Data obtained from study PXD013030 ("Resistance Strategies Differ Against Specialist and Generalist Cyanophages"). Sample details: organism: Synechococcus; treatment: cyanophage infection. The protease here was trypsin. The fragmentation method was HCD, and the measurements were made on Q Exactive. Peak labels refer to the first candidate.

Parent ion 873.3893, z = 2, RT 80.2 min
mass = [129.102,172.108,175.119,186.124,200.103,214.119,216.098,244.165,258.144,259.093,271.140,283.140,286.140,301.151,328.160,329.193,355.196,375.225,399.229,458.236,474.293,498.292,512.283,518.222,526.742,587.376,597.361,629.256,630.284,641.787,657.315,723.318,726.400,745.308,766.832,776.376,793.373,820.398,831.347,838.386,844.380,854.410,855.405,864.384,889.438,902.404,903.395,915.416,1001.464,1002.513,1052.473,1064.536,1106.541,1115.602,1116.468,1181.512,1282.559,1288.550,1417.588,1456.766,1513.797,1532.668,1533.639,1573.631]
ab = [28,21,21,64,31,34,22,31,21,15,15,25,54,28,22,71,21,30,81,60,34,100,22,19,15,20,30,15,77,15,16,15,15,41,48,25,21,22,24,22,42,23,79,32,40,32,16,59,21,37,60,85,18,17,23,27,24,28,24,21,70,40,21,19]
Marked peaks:
m/z 630.284: y6
m/z 329.193: y3
m/z 186.124: a2
m/z 458.236: y4
m/z 1052.473: y10
m/z 915.416: y9
m/z 286.140: int(AVD)
m/z 766.832: y14++
m/z 844.380: y8
m/z 745.308: y7
m/z 1532.668: y14
m/z 214.119: b2
m/z 864.384: p-H2O++
m/z 902.404: b8
m/z 1288.550: b12
m/z 301.151: b3
m/z 1181.512: y11
m/z 283.140: b3-H2O
m/z 1282.559: y12
m/z 1417.588: b13
m/z 1001.464: b9
m/z 175.119: y1
m/z 723.318: y13++
m/z 526.742: y10++
m/z 641.787: y12++
Candidates: {"[+57.0215]-GVSYTEHAVDGDEPGR": 0.50}
Measured neutral mass: 1744.764 Da